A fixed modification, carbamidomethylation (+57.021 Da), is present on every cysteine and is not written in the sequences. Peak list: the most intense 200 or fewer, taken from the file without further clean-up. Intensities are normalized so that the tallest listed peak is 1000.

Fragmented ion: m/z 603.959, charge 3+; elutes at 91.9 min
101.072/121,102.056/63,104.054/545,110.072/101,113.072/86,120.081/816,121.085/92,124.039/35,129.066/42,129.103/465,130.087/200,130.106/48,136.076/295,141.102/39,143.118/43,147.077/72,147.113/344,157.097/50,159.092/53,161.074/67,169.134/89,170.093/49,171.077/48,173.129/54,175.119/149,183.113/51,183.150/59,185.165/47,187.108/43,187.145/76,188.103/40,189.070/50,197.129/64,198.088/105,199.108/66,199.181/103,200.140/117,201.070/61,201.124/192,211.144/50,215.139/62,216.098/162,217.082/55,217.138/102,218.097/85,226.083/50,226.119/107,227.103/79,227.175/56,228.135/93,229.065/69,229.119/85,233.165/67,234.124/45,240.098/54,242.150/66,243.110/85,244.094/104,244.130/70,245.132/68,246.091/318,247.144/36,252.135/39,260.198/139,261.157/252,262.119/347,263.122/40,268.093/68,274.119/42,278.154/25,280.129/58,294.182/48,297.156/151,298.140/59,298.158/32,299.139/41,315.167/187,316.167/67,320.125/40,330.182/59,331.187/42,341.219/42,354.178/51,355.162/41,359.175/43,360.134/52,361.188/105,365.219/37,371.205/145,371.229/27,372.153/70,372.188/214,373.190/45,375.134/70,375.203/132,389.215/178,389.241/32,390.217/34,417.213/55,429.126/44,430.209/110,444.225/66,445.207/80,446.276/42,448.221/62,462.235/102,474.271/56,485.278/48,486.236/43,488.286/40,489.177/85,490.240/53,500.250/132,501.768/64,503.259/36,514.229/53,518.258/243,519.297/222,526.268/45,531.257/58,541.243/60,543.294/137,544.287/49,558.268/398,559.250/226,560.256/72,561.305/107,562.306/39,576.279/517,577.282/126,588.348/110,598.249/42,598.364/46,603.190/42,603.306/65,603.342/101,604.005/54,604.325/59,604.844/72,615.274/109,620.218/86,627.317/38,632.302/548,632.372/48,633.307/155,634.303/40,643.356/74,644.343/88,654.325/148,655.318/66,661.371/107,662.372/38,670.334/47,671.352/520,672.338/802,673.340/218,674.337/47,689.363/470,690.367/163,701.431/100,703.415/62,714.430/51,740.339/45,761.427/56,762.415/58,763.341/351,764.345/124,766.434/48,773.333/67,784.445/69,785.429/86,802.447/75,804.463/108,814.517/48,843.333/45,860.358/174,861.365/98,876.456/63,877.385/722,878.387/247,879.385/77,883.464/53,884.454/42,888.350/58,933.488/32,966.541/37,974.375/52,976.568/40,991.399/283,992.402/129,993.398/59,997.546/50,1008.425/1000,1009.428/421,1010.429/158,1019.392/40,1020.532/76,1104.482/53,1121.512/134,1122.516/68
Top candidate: QSVFNIIMNMNEQNK, 99%
Molecular formula: C76H124N22O25S2
Explained intensity: 69%
Protein: Phosphatidylinositol-3,5-bisphosphate 3-phosphatase MTMR6 (MTMR6, Q9Y217)
Location: 510-524
Taxon: Homo sapiens
Measured neutral mass: 1808.855 Da
Order not fixed by the main ion series: Q1-S2
Peak assignments:
mz,ion
101.072,a1
102.056,imm E
104.054,imm M
120.081,imm F
121.085,imm F+i
129.103,y1-H2O
130.087,y1-NH3
130.106,y1-H2O+i
147.113,y1
187.108,SV internal
188.103,a2
198.088,b2-H2O
199.181,II-CO internal
200.140,NI-CO internal
216.098,b2
217.138,IM-CO internal
218.097,MN-CO internal
226.083,NE-H2O internal
227.175,II internal
228.135,NI internal
234.124,FN-CO internal
243.110,QN internal
244.094,NE internal
244.130,y2-NH3
245.132,IM internal
246.091,MN internal
247.144,VF internal
261.157,y2
262.119,FN internal
263.122,FN internal+i
297.156,b3-H2O
298.140,b3-NH3
298.158,b3-H2O+i
315.167,b3
316.167,b3+i
341.219,NII internal
359.175,IMN internal
360.134,NMN internal
361.188,VFN internal
371.205,y3-H2O
372.153,NEQ internal
372.188,y3-NH3
373.190,y3-NH3+i
375.134,MNE internal
375.203,FNI internal
389.215,y3
390.217,y3+i
444.225,b4-H2O
445.207,b4-NH3
448.221,SVFN internal
462.235,b4
474.271,VFNI internal
488.286,FNII internal
489.177,NMNE internal
500.250,y4-H2O
518.258,y4
558.268,b5-H2O
559.250,b5-NH3
560.256,b5-NH3+i
576.279,b5
577.282,b5+i
615.274,y5-NH3
632.302,y5
633.307,y5+i
661.371,a6
662.372,a6+i
671.352,b6-H2O
672.338,b6-NH3
673.340,b6-NH3+i
689.363,b6
690.367,b6+i
763.341,y6
764.345,y6+i
785.429,b7-NH3
802.447,b7
860.358,y7-NH3
861.365,y7-NH3+i
877.385,y7
878.387,y7+i
879.385,y7+2i
933.488,b8
991.399,y8-NH3
992.402,y8-NH3+i
993.398,y8-NH3+2i
1008.425,y8
1009.428,y8+i
1010.429,y8+2i
1104.482,y9-NH3
1121.512,y9
1122.516,y9+i

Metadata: Organism of origin: Homo sapiens. Sample conditions: material: kidney tissue; method: LC-MS/MS, Q Exactive HF. The digesting enzyme was trypsin. Acquired with HCD fragmentation.